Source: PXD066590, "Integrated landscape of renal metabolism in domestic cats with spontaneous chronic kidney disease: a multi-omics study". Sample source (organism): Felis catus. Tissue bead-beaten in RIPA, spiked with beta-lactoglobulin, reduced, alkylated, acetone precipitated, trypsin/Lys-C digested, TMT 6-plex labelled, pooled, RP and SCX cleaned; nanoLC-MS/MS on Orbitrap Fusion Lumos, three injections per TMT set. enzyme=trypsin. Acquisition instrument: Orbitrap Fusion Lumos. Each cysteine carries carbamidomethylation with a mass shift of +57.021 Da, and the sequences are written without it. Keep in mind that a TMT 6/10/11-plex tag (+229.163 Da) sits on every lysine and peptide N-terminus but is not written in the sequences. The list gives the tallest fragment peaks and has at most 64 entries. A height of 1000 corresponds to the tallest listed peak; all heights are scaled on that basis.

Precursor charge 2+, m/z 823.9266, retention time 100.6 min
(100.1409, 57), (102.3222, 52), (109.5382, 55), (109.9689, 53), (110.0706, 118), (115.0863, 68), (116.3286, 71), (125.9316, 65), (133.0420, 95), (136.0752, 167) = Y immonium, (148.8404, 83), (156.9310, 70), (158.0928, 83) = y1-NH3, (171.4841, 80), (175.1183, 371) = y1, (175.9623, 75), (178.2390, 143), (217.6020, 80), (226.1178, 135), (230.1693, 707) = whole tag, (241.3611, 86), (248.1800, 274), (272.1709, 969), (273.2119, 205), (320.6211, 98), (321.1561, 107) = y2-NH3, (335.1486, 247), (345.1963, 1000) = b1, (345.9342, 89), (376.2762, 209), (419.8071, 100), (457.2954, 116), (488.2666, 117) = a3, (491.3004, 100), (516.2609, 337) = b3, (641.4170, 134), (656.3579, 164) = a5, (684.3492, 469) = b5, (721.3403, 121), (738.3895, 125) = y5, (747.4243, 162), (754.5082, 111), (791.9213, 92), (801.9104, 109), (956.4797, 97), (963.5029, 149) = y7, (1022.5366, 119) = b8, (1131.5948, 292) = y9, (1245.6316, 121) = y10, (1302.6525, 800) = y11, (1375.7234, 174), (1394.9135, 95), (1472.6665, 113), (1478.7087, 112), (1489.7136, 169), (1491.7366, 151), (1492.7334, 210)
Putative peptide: N[+0.9840]GNPAPQITWYR, 99%
Modified residues: deamidation on N1
Elemental formula: C72[13C]4H112N19[15N]O21
Precursor error: -1.8 ppm
Intensity explained: 48%
Bond coverage: 7 of 11
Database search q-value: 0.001
Organism: Felis catus
Order not shown by the fragments: P4-A5, P6-Q7, T9-Y11